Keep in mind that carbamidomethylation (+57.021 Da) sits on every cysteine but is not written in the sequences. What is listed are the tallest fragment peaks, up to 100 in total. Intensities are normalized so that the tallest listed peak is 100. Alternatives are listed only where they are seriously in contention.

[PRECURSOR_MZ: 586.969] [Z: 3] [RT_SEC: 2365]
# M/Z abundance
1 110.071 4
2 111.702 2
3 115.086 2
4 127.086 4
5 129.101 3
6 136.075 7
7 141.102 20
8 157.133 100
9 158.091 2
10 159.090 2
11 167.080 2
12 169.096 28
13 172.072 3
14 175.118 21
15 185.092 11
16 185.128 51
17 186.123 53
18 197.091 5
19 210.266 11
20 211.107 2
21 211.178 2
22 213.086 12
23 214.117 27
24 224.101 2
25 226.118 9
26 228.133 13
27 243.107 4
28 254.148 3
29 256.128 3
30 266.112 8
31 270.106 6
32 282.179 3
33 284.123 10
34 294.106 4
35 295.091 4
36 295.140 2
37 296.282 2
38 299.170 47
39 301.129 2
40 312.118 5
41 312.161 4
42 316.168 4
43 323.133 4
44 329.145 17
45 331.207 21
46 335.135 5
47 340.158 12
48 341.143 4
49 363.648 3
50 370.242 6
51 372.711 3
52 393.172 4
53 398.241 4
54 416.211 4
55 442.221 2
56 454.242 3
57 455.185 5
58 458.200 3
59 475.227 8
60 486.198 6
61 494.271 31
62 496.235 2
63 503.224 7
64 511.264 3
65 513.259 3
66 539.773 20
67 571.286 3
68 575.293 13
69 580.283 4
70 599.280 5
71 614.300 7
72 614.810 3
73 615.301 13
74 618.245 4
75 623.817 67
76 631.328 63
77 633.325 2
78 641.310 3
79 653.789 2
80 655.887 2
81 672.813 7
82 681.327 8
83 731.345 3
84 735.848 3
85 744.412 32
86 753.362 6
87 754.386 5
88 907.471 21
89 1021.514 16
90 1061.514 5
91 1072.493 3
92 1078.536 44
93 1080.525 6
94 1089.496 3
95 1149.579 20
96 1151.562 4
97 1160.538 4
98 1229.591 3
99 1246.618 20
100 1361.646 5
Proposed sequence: ALNVDPAGNYIHYGVR (prob. 99%)
Modified residues: none
Monoisotopic mass: 1757.8849 Da
Precursor neutral mass: 1757.885 Da
Order not shown by the fragments: A1-L2, G14-V15
Peaks accounted for: 110.071: imm H | 136.075: imm Y | 141.102: PA-CO internal | 157.133: a2 | 158.091: y1-NH3 | 169.096: PA internal | 172.072: GN internal | 175.118: y1 | 185.092: DP-CO internal | 185.128: b2 | 186.123: NV-CO internal | 213.086: DP internal | 214.117: NV internal | 226.118: PAG internal | 228.133: LN internal | 243.107: AGN internal | 284.123: DPA internal | 299.170: b3 | 301.129: HY internal | 316.168: y5 2+ | 329.145: NVD internal | 331.207: y3 | 335.135: GNY internal | 340.158: PAGN internal | 341.143: DPAG internal | 370.242: a4 | 372.711: y6 2+ | 398.241: b4 | 454.242: y7 2+ | 494.271: y4 | 496.235: b5-NH3 | 503.224: PAGNY internal | 511.264: y8 2+ | 513.259: b5 | 539.773: y9 2+ | 575.293: y10 2+ | 614.300: y5-NH3 | 615.301: y11-NH3 2+ | 623.817: y11 2+ | 631.328: y5 | 633.325: b12 2+ | 672.813: y12-NH3 2+ | 681.327: y12 2+ | 744.412: y6 | 907.471: y7 | 1021.514: y8 | 1061.514: y9-NH3 | 1078.536: y9 | 1149.579: y10 | 1229.591: y11-NH3 | 1246.618: y11 | 1361.646: y12

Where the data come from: Protease used: trypsin. Instrument = Q Exactive HF-X.